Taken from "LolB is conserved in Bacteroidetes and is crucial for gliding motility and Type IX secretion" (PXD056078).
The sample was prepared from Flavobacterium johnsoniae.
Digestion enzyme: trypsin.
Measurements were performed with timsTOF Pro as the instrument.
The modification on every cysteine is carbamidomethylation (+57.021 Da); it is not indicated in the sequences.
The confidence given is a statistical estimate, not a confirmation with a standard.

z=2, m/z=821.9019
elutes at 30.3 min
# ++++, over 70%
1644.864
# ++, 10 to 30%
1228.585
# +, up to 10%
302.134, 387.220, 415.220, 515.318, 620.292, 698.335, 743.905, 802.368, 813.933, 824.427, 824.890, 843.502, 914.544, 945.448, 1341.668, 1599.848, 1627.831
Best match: TAELPADPDLTNETR [90%]
Modified residues: none
Monoisotopic mass: 1641.7846 Da
Precursor mass error: +2.8 ppm
Share of listed intensity explained: 24%
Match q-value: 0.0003
Organism: Flavobacterium johnsoniae
Observed mass: 1641.789 Da
Specificity: one end was not made by the enzyme
Residues whose order the peaks leave open: T1-E3, P5-D7, P8-L10, T11-R15
Peak labels:
| m/z | ion |
|---|---|
| 302.13 | b3+ |
| 415.22 | b4+ |
| 620.29 | y5+ |
| 698.34 | b7+ |
| 945.45 | y8+ |
| 1228.59 | y11+ |
| 1341.67 | y12+ |